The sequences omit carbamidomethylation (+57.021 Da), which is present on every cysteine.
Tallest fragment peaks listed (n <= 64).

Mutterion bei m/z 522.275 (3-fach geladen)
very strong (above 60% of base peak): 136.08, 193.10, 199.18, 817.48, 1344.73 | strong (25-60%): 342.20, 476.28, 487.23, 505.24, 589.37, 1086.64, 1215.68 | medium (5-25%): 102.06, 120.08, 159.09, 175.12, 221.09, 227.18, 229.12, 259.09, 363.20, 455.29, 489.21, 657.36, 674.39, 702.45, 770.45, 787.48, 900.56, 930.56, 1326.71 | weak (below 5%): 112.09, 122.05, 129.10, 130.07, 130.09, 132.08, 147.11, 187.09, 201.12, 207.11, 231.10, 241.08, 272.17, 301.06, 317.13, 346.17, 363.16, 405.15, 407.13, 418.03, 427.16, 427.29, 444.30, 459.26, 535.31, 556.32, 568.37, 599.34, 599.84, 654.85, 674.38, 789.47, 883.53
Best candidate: GYEEWLLTEIRR, 0.99
Modified residues: none | Formula: C71H109N19O21 | Calculated monoisotopic mass: 1563.8045 Da | Cleavages seen: 8 of 11 | Neutral mass: 1563.803 Da
Assigned peaks:
175.12,y1
444.30,y3
674.39,y5
787.48,y6
900.56,y7
1086.64,y8
1215.68,y9
1344.73,y10
221.09,b2
556.32,y4-NH3
657.36,y5-NH3
770.45,y6-NH3
535.31,y8-NH3++
599.34,y9-H2O++
599.84,y9-NH3++
1326.71,y10-H2O
193.10,a2
199.18,internal LL-CO
227.18,internal LL
231.10,internal TE
241.08,internal EE-H2O
259.09,internal EE
102.06,Imm-E
112.09,Imm-R-NH3
136.08,Imm-Y
159.09,Imm-W

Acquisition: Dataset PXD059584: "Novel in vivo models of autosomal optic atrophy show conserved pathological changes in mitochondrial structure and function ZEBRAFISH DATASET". Biological source: Danio rerio. 25 larval heads lysed in LYSE buffer with beads and sonication; iST kit (PreOmics) digestion; C18 nano-LC (Ultimate 3000 RSLCnano) on Q Exactive, HCD; MaxQuant label-free quantification. Sample conditions: material: larval heads. Proteins were proteolysed with trypsin. Measurements were performed with Q Exactive as the instrument. Fragments with a clear isotope pattern were recalculated as singly charged ions.